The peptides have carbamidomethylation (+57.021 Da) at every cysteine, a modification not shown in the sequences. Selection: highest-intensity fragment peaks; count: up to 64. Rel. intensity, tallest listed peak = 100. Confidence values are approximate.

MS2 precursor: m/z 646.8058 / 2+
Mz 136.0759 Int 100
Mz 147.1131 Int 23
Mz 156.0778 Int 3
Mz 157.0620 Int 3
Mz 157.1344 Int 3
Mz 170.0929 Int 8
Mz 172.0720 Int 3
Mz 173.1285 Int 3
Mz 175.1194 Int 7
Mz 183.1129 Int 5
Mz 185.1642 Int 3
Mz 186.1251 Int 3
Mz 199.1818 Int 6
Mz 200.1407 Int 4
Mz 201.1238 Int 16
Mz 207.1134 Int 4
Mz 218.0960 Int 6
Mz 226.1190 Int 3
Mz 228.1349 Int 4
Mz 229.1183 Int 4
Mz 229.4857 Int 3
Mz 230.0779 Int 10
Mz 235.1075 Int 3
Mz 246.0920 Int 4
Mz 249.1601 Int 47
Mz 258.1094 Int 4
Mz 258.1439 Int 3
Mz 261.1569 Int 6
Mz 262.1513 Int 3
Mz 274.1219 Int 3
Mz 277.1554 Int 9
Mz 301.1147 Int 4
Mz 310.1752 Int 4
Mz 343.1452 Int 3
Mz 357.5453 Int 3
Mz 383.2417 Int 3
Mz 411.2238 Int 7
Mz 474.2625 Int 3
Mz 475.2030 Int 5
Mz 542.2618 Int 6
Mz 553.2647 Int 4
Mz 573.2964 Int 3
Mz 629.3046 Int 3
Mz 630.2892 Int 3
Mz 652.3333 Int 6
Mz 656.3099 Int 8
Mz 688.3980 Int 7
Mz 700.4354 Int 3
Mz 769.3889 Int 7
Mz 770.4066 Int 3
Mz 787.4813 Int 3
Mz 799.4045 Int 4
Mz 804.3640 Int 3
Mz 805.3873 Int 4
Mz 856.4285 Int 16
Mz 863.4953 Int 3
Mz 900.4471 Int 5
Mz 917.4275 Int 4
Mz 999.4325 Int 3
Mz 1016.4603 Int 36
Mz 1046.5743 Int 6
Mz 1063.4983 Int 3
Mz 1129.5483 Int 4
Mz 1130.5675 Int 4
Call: YLCSLNMTYK (0.99)
Formula: C57H89N13O17S2
Monoisotopic mass: 1291.5941 Da
Error: +2.3 ppm
Matched intensity: 65%
Bonds covered: 9 of 9
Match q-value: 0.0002
Neutral mass: 1291.597 Da
Assigned peaks:
ion	m/z
Y immonium	136.0759
y1	147.1131
internal SL-CO	173.1285
internal SL-H2O	183.1129
internal LN-CO	200.1407
internal SL	201.1238
internal NM-CO	218.0960
internal LN	228.1349
internal NM	246.0920
a2	249.1601
internal LC	274.1219
b2	277.1554
y2	310.1752
y3	411.2238
y4	542.2618
y5	656.3099
y6	769.3889
y7	856.4285
y8-NH3	999.4325
y8	1016.4603
y9	1129.5483

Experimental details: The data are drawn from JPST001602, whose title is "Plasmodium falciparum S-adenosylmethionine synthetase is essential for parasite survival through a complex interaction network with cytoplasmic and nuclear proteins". For digestion, trypsin was used. Fragmented using HCD.